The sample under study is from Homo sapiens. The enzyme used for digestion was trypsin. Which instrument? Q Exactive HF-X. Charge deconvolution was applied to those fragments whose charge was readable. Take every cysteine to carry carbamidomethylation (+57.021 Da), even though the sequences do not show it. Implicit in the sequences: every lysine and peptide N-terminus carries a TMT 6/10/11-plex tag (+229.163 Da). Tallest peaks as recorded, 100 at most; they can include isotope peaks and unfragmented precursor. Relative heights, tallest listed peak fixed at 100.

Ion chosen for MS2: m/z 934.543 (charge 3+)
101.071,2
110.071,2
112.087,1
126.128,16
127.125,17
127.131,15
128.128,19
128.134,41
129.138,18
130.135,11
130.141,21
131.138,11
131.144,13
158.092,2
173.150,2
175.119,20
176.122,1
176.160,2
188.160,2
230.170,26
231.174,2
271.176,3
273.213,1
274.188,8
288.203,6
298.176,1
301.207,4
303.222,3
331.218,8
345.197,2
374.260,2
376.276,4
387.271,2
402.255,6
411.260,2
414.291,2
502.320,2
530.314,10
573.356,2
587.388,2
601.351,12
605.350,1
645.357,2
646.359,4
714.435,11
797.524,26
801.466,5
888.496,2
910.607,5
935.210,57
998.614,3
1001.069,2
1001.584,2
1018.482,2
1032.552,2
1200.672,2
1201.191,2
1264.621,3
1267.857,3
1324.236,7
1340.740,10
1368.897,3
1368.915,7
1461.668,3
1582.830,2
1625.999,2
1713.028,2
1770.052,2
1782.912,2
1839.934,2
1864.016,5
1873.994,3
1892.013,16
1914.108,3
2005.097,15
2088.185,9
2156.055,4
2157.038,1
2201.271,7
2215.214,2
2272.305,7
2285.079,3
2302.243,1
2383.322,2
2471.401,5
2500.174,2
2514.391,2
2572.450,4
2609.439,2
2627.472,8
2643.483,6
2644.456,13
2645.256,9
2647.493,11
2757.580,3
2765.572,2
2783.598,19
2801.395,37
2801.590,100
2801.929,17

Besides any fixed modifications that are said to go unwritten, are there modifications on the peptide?
Negative.

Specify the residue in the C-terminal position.
Residue: arginine (R).

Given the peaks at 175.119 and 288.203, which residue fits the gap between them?
The step is 113.084; leucine or isoleucine (L/I) has residue mass 113.084 and matches it.

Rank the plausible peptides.
- TAQALSSGSGSQETKIPISLVLR (very high)

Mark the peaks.
175.12 [y1 +R], 288.20 [y2 +L], 387.27 [y3 +V], 587.39 [y5 +SL], 797.52 [y7 +PI], 910.61 [y8 +I], 1267.86 [y9 +K], 1368.92 [y10 +T], 1626.00 [y12 +QE], 1770.05 [y14 +GS], 1914.11 [y16 +GS], 2088.19 [y18 +SS], 2201.27 [y19 +L], 2272.31 [y20 +A], 2471.40 [y22 +AQ], 331.22 [b1 +T], 402.26 [b2 +A], 530.31 [b3 +Q], 601.35 [b4 +A], 714.44 [b5 +L], 801.47 [b6 +S], 888.50 [b7 +S], 1032.55 [b9 +GS], 1892.01 [b15], 2005.10 [b16 +I], 2215.21 [b18 +PI], 2302.24 [b19 +S], 158.09 [y1-NH3], 271.18 [y2-NH3], 2383.32 [y21-NH3], 1873.99 [b15-H2O], 303.22 [a1], 374.26 [a2], 502.32 [a3], 573.36 [a4], 1864.02 [a15], 298.18 [internal PIS], 411.26 [internal IPIS], 101.07 [immonium Q], 112.09 [immonium R-NH3], 230.17 [cleaved tag], 126.13 [tag reporter], 127.13 [tag reporter], 127.13 [tag reporter], 128.13 [tag reporter], 128.13 [tag reporter], 129.14 [tag reporter], 130.14 [tag reporter], 130.14 [tag reporter], 131.14 [tag reporter], 131.14 [tag reporter], 176.12 [y1 isotope], 231.17 [cleaved tag isotope]

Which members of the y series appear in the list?
y1, y2, y3, y5, y7, y8, y9, y10, y12, y14, y16, y18, y19, y20 and y22.

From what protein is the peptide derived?
Serine/threonine-protein kinase OSR1 (OXSR1, O95747), residues 417 to 439.